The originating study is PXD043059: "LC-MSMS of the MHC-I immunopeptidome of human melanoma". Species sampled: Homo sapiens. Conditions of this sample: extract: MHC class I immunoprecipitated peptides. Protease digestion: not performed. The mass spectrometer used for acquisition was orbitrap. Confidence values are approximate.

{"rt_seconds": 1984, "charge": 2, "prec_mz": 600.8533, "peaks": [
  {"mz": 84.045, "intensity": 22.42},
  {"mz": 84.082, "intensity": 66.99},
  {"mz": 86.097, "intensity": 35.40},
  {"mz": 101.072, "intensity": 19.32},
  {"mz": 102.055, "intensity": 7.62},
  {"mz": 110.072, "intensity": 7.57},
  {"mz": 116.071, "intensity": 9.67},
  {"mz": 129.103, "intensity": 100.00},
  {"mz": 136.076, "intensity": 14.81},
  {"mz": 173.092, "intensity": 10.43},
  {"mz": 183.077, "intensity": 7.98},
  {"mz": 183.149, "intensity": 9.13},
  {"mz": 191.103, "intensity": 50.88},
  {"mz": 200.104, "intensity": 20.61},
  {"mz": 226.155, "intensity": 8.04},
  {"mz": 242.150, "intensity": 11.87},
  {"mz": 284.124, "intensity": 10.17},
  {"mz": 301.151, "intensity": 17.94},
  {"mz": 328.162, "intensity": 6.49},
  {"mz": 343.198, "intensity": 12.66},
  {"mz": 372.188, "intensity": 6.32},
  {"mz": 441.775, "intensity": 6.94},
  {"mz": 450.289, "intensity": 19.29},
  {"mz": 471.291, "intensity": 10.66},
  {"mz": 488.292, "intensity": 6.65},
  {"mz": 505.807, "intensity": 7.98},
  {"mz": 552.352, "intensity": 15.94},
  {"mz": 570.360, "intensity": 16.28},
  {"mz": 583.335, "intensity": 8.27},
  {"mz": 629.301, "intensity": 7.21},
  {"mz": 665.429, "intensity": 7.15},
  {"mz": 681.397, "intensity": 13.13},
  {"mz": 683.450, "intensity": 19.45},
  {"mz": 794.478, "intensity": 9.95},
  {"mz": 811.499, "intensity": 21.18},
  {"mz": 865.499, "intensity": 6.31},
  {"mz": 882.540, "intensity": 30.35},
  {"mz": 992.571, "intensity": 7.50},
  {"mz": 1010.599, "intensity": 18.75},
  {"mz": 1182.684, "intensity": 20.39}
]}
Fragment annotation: y2 +TA at 191.103, b3 +KVD at 343.198, b4 +K at 471.291, b5 +V at 570.360, b6 +I at 683.450, b7 +Q at 811.499, b8 +A at 882.540, b8++ at 441.775, b9 +Q at 1010.599, b9++ at 505.807, y2-H2O at 173.092, y3-H2O at 301.151, y4-H2O at 372.188, b5-H2O at 552.352, b6-H2O at 665.429, b7-NH3 at 794.478, internal QA at 200.104, internal IQ at 242.150, internal QAQ at 328.162, Q-NH3 immonium at 84.045, K-NH3 immonium at 84.082, L/I immonium at 86.097, Q immonium at 101.072
Ranking: {"KVDKVIQAQTA": "99%"}
Chemical formula: C52H93N15O17; Mass error: +3.9 ppm; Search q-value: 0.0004; Source protein: Syntenin-1 (SDCBP, O00560); Protein positions: 11-21; Observed mass: 1199.692 Da